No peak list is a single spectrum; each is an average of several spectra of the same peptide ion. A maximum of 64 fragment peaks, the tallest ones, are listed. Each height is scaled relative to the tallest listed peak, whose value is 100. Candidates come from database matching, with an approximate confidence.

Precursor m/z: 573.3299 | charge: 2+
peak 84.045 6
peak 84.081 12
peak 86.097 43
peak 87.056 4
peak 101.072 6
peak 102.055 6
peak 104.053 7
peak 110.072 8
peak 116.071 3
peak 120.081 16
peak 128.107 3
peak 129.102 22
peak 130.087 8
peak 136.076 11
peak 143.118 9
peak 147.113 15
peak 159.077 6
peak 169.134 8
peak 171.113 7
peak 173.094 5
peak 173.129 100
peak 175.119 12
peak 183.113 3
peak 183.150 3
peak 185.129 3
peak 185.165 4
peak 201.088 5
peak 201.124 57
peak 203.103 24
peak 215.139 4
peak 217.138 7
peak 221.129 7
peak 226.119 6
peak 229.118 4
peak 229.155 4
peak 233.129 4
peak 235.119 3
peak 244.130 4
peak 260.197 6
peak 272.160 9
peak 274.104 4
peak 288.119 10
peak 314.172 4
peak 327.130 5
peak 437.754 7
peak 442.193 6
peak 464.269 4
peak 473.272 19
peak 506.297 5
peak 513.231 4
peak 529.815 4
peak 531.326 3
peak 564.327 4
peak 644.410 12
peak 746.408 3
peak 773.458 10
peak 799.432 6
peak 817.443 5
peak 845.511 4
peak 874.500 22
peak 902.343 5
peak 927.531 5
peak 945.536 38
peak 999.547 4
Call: SLATELRLDK
Probability correct: 99%
Share of listed intensity explained: 64% | Source protein: Altronate oxidoreductase (uxaB, P0A6L7) | Residues whose order the peaks leave open: R7-D9
Identified fragments: 84.045 imm(E-H2O), 84.081 imm(K-NH3), 86.097 imm(L/I), 102.055 imm(E), 129.102 y(1)-H2O, 130.087 y(1)-NH3, 147.113 y(1), 173.094 int(AT), 173.129 a(2), 183.113 b(2)-H2O, 185.129 int(LA), 201.124 b(2), 229.118 int(LD), 244.130 y(2)-H2O, 272.160 b(3), 437.754 y(7)++, 464.269 y(8)-H2O++, 473.272 y(8)++, 529.815 y(9)++, 531.326 y(4), 564.327 precursor-H2O++, 644.410 y(5), 773.458 y(6), 874.500 y(7), 927.531 y(8)-H2O, 945.536 y(8), 999.547 b(9)

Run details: This one is from Escherichia coli. The spectra were recorded with HCD fragmentation.